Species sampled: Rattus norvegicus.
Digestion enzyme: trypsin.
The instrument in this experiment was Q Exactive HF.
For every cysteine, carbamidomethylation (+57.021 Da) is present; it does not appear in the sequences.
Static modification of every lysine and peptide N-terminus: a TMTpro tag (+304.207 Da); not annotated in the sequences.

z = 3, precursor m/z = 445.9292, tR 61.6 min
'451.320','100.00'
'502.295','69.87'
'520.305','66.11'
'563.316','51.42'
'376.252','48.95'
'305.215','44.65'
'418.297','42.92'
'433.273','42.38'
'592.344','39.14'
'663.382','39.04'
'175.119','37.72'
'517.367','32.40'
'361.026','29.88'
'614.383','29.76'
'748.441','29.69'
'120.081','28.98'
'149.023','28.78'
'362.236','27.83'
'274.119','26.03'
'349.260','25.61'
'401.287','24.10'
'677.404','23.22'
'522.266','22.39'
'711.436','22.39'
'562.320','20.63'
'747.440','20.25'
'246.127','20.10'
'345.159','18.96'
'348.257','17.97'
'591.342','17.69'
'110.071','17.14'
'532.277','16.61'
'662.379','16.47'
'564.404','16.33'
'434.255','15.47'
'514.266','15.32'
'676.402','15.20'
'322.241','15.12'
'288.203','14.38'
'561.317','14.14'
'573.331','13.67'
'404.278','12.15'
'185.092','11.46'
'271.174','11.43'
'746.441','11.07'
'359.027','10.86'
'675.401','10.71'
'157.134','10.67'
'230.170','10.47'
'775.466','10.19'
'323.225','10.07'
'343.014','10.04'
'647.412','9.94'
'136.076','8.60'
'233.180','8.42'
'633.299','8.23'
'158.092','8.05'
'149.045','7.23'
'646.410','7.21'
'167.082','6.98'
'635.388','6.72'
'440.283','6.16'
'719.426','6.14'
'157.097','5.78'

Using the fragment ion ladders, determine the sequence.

With m/z 445.9292 and charge 3+, the precursor has a neutral mass of 1334.766 Da.

y ladder (C-terminus first), start = water + proton (19.018):
y1 175.119: +156.101 = R
y2 288.203: +113.084 = L/I
y3 401.287: +113.084 = L/I
y4 561.317: +160.030 = C(+57.02)
MH+ exceeds the last y ion by 774.46, corresponding to unidentified residues

b ladder from the N-terminus, baseline proton = 1.007:
b1 433.273: +432.266 = Q with the terminal +304.21
b2 520.305: +87.032 = S
b3 591.342: +71.037 = A
b4 662.379: +71.037 = A
b5 775.466: +113.087 = L/I

Sequence matched: QSAALCLLR (theoretical mass 1334.766 Da). Note that the steps do not separate L from I.

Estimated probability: 0.99
Identified fragments: 175.119 (y1), 288.203 (y2), 401.287 (y3), 561.317 (y4), 433.273 (b1), 520.305 (b2), 591.342 (b3), 662.379 (b4), 775.466 (b5), 158.092 (y1-NH3), 271.174 (y2-NH3), 502.295 (b2-H2O), 573.331 (b3-H2O), 345.159 (int(ALC)), 305.215 (cleaved tag)